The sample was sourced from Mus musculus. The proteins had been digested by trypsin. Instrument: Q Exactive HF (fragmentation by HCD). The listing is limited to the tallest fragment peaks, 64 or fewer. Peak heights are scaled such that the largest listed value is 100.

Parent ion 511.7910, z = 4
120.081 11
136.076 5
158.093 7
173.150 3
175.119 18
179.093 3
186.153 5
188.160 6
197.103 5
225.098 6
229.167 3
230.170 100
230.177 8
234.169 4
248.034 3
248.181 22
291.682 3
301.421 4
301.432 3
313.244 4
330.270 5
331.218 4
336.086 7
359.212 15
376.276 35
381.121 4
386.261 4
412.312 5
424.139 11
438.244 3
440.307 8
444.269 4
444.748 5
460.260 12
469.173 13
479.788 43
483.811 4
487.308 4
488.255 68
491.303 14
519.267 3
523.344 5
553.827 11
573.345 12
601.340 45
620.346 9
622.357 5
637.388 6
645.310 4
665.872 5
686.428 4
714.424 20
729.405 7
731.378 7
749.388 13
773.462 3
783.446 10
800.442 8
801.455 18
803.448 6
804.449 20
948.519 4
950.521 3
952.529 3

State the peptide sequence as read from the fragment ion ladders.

The precursor at m/z 511.7910, charge 4+, has a neutral mass of 2043.135 Da.

For the y series, read from the C-terminus and start from water plus a proton (19.018):
y1 376.276: +357.258 = K(+229.16)
y2 491.303: +115.027 = D
y3 620.346: +129.043 = E
y4 749.388: +129.042 = E
Going from the last y ion to the whole peptide (MH+): 1294.75 = a stretch of undetermined residues

b series, read from the N-terminus, starting from a proton (1.007):
b1 359.212: +358.205 = E with the terminal +229.16
b2 488.255: +129.043 = E
b3 601.340: +113.085 = L/I
b4 714.424: +113.084 = L/I
b5 801.455: +87.031 = S

Given the precursor mass, the b ion at 801.455 and the y ion at 749.388 break bonds that are 494.31 apart: possibly H + K(+229.16) (order not shown)

Result: [TMT6plex]-EELLS[494.31 Da]EEDK[TMT6plex], incomplete where a mass is shown. L = Leu or Ile.

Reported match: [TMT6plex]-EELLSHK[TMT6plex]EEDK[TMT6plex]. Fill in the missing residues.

Gap 494.31 -> HK[TMT6plex] (494.317)
The peptide's calculated mass is 2043.146 Da.

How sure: 0.90
Peaks accounted for:
376.276	y1
491.303	y2
620.346	y3
749.388	y4
553.827	y5 2+
622.357	y6 2+
665.872	y7 2+
359.212	b1
488.255	b2
601.340	b3
714.424	b4
801.455	b5
731.378	y4-H2O
783.446	b5-H2O
331.218	a1
460.260	a2
573.345	a3
686.428	a4
773.462	a5
197.103	SH-CO internal
225.098	SH internal
487.308	K[TMT6plex]E internal
230.170	cleaved tag